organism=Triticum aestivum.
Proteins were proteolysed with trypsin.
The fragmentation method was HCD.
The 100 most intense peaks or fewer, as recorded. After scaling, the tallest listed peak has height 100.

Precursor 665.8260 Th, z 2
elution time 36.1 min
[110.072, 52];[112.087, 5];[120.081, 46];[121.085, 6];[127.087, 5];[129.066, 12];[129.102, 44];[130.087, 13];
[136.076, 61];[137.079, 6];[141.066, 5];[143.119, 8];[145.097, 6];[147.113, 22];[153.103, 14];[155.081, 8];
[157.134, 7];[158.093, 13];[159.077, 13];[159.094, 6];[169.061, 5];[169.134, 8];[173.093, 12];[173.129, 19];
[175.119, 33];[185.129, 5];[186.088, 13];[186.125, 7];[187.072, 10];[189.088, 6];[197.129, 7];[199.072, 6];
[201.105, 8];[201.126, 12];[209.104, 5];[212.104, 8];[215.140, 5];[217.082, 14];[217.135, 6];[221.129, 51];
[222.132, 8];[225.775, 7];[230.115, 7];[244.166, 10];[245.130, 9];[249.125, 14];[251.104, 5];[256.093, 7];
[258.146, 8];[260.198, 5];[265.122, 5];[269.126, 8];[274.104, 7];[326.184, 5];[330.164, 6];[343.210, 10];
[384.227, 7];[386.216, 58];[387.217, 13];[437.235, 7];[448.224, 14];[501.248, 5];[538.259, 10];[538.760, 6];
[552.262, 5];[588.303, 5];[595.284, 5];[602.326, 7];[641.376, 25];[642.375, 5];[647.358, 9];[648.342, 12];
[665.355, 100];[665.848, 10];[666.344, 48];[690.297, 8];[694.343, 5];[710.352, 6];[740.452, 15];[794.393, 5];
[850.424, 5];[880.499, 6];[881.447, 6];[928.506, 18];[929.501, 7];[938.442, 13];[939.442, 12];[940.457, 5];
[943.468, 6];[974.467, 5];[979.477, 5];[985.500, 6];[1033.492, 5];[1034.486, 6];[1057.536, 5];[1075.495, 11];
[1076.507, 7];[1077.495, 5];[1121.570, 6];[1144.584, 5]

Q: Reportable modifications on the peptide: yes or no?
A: None.

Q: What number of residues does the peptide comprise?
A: 13 amino acid residues.

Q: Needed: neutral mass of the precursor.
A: Multiplying (m/z − 1.00728) by 2 gives a neutral mass of 1329.637 Da.

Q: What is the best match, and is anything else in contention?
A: DASEGMVGQLPAR
ID confidence: secure

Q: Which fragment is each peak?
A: 112.087 [Imm-R-NH3] | 158.093 [y1-NH3] | 159.077 [a2] | 169.061 [b2-H2O] | 175.119 [y1] | 187.072 [b2] | 256.093 [b3-H2O] | 274.104 [b3] | 326.184 [y3-NH3] | 343.210 [y3] | 641.376 [y6] | 642.375 [y6 iso1] | 740.452 [y7] | 928.506 [y9] | 1144.584 [y11]

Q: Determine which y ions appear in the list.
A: y1, y3, y6, y7, y9 and y11.

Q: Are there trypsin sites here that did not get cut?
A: No, none.

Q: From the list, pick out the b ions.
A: b2 and b3.

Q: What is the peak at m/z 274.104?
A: m/z 274.104 is due to b3, that is, the first 3 residues (DAS), charge 1+.